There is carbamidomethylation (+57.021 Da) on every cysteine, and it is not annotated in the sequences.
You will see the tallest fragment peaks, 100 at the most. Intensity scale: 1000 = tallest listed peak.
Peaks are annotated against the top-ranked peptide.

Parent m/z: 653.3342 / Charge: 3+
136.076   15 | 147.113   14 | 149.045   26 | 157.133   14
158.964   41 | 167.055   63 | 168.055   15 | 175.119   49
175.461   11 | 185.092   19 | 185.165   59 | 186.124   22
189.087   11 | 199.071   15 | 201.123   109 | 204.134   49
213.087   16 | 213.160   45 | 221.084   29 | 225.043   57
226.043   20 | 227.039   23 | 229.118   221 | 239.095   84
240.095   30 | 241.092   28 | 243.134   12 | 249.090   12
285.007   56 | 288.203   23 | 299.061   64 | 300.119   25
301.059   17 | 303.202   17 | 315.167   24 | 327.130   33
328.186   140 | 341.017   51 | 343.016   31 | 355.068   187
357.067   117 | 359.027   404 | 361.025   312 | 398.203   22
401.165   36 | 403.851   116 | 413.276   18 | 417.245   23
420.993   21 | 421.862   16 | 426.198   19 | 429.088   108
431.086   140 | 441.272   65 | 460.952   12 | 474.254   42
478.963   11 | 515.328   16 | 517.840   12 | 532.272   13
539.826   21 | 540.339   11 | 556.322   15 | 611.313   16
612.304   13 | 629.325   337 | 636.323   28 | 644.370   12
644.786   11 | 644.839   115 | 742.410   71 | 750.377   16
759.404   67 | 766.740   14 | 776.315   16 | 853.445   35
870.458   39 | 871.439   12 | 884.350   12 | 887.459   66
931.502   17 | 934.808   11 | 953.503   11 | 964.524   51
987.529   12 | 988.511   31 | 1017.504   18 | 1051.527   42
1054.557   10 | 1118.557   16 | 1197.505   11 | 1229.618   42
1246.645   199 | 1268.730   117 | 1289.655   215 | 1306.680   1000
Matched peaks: y1 +K (147.113); y2 +G (204.134); y3 +V (303.202); y4 +N (417.245); y5 +D (532.272); y6 +P (629.325); y6²⁺ (315.167); y7 +L (742.410); y9 +M(+15.99)Q (1017.504); y10 +T (1118.557); b2 +VE (229.118); b3 +V (328.186); b4 +I (441.272); b5 +V (540.339); y2-H2O (186.124); y6-H2O (611.313); y6-NH3 (612.304); y8-NH3 (853.445); y9-CH4SO (953.503); y10-CH4SO (1054.557); a2 (201.123); a4 (413.276); int. PDN (327.130); int. PDNV (426.198)
Best candidate: VEVIVDGQTM(+15.99)QLPDNVGK (secure, 99%)
Modifications: oxidation on M10; Precursor error: -1.0 ppm; Intensity explained: 22%; Backbone bonds with an ion: 13 of 17; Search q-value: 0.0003; Protein: Uncharacterized protein (NVIE_028510, A0A060HPQ8); Species: Nitrososphaera viennensis; Measured neutral mass: 1956.981 Da; Stretches of unproven order: V1-E2, D6-Q8, M10-Q11

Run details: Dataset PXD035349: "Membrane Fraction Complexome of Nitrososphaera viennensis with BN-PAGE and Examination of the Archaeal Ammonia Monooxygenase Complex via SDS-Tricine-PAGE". The biological source of the sample is Nitrososphaera viennensis EN76. Experimental condition: strain: EN76; material: membrane fraction; medium: freshwater medium with ammonium chloride and pyruvate; setting: continuous bioreactor culture; extract: n-dodecyl-beta-D-maltoside solubilised membrane proteins, gel bands. Proteolysis was carried out with trypsin. The experiment used Q Exactive HF as its mass spectrometer. The peak lists were processed by MaxQuant, which moves fragments of known charge to their 1+ m/z.